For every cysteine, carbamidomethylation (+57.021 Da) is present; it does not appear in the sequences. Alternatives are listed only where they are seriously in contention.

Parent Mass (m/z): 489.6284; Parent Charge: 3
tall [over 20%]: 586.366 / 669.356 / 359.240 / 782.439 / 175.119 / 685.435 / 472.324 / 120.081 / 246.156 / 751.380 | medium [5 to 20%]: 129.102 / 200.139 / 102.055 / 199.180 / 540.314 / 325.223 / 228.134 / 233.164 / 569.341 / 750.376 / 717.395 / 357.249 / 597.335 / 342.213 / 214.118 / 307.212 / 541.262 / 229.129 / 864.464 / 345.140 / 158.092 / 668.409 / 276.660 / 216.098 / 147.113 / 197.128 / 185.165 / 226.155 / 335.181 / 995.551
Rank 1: KPVSQELVNILAR (0.99)
Monoisotopic mass: 1465.8617 Da
Explained intensity: 77%
Bond coverage: 10 of 12
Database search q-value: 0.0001
Protein match: Endoglucanase C (celC, A3DJ77)
Residues: 328-340
Organism: Acetivibrio thermocellus
Annotated peaks: {"immonium E": 102.055, "y1-NH3+": 158.092, "y1+": 175.119, "internal-PV": 197.128, "internal-NI-CO": 200.139, "internal-VN": 214.118, "internal-SQ": 216.098, "b2+": 226.155, "internal-NI": 228.134, "y2-NH3+": 229.129, "y2+": 246.156, "b3-H2O+": 307.212, "b3+": 325.223, "b6++": 335.181, "y3-NH3+": 342.213, "internal-SQE": 345.140, "y3+": 359.240, "y4+": 472.324, "b5+": 540.314, "internal-PVSQE": 541.262, "y5-NH3+": 569.341, "y5+": 586.366, "y6-NH3+": 668.409, "b6+": 669.356, "y6+": 685.435, "b7+": 782.439, "b9+": 995.551}

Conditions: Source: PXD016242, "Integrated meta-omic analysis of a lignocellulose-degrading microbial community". Sample details: organism: SEM1b microbial consortium (Ruminiclostridium thermocellum, Coprothermobacter proteolyticus, Methanothermobacter thermautotrophicus and others); material: cells from culture; medium: spruce cellulose medium; time: 13 h. Cleaved with trypsin. For these measurements the instrument was Q Exactive and fragmentation was done by HCD.